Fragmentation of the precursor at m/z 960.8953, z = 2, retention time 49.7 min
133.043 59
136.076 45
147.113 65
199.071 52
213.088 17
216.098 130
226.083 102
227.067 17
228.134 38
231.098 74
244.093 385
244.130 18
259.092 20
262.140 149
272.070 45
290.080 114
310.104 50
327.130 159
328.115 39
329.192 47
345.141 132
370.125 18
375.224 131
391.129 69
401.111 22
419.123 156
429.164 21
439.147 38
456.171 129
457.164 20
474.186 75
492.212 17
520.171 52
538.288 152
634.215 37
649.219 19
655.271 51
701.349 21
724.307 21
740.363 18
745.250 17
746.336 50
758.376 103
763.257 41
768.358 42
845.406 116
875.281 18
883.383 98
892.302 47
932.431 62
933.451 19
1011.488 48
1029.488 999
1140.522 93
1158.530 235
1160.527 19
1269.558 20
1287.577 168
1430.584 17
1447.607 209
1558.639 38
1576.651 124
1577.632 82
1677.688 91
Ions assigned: y1+ +K = 147.11, y2+ +D = 262.14, y3+ +L = 375.22, y4+ +Y = 538.29, y5+ +Y = 701.35, y6+ +G = 758.38, y7+ +S = 845.41, y8+ +S = 932.43, y9+ +P = 1029.49, y10+ +E = 1158.53, y11+ +E = 1287.58, y12+ +C(cam) = 1447.61, y12++ = 724.31, y13+ +E = 1576.65, y14+ +T = 1677.69, b2+ +NE = 244.09, b3+ +T = 345.14, b4+ +E = 474.19, b5+ +C(cam) = 634.22, b6+ +E = 763.26, b7+ +E = 892.30, y2-H2O+ = 244.13, y6-H2O+ = 740.36, y9-H2O+ = 1011.49, y10-H2O+ = 1140.52, y11-H2O+ = 1269.56, y12-NH3+ = 1430.58, y13-H2O+ = 1558.64, b2-H2O+ = 226.08, b2-NH3+ = 227.07, b3-H2O+ = 327.13, b3-NH3+ = 328.12, b4-H2O+ = 456.17, b6-H2O+ = 745.25, b7-NH3+ = 875.28, a2+ = 216.10, internal-ET-H2O = 213.09, internal-ET = 231.10, internal-EE = 259.09, internal-EC(cam)-H2O = 272.07, internal-EC(cam) = 290.08, internal-TEC(cam) = 391.13, internal-EC(cam)E-H2O = 401.11, internal-EC(cam)E = 419.12, internal-PSSGY = 492.21, internal-ETEC(cam) = 520.17, internal-PSSGYY = 655.27, immonium C(cam) = 133.04, immonium Y = 136.08
Best hit: NETEC(cam)EEPSSGYYLDK
Reliability: 0.99
Lower-ranked matches: none found
Molecular formula: C80H117N19O34S
Calculated monoisotopic mass: 1919.7731 Da
Precursor mass error: +1.5 ppm
Intensity explained: 89%
Source protein: High cysteine membrane protein Group 5 (GL50803_0016716, A8BE83)
Residues: 141-156
Protein's organism: Giardia intestinalis
Neutral mass: 1919.776 Da

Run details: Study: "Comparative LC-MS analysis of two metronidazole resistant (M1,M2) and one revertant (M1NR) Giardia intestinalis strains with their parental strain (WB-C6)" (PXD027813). Sample organism: Giardia lamblia ATCC 50803. Experimental condition: material: trophozoite cells; medium: TYI-S-33; strain: WB-C6; genotype: parental, metronidazole sensitive. Peptides were produced with trypsin as the protease. Acquisition: HCD on Q Exactive Plus.